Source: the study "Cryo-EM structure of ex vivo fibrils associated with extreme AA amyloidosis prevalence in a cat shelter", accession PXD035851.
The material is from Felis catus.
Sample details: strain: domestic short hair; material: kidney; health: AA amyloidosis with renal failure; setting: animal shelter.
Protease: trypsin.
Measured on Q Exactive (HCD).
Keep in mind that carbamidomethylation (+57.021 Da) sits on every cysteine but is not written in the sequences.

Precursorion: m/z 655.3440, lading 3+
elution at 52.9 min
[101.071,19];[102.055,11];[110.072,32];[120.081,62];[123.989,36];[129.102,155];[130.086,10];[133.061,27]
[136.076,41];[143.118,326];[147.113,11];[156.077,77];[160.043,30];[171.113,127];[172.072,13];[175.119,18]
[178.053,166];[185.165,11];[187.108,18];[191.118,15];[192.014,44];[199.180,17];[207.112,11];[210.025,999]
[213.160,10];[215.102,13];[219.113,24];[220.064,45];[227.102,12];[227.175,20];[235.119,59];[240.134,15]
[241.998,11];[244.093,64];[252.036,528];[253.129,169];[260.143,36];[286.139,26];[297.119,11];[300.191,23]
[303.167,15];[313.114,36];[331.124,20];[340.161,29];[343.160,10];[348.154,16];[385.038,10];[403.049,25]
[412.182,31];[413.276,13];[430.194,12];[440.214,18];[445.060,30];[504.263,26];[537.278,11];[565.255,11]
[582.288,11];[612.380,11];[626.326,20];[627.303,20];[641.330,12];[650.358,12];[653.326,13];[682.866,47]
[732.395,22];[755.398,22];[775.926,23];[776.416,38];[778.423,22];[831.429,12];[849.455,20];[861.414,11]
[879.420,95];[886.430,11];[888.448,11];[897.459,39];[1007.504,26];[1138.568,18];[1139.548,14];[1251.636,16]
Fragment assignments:
143.118,a2
253.129,y2
171.113,b2
879.420,y8
156.077,y1
235.119,y2-H2O
682.866,y12 2+
897.459,y16 2+
313.114,DQS-H2O internal
110.072,imm(H)
340.161,y3
286.139,b3
504.263,y9 2+
300.191,SVL internal
732.395,y13 2+
331.124,DQS internal
626.326,y11 2+
627.303,PEAELS internal
101.071,imm(Q)
440.214,y8 2+
1251.636,y11
653.326,y6
413.276,SVLL internal
430.194,VDQS internal
831.429,y15-NH3 2+
582.288,y5
888.448,y16-H2O 2+
861.414,y8-H2O
102.055,imm(E)
343.160,VDQ internal
Sequences that fit:
1) AVDQSVLLMKPEAELSPH (confident, 99%)
Elemental formula: C86H142N22O28S
Monoisotopic mass: 1963.0085 Da
Precursor error: +0.9 ppm
Share of listed intensity explained: 32%
Cleavages seen: 12 of 17
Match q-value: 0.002
Source protein: Pregnancy zone protein-like (PZP, A0ABI7YCX2)
Taxon: Felis catus
Order not shown by the fragments: A1-V2, Q4-S5, L8-M9, P11-E12, E14-L15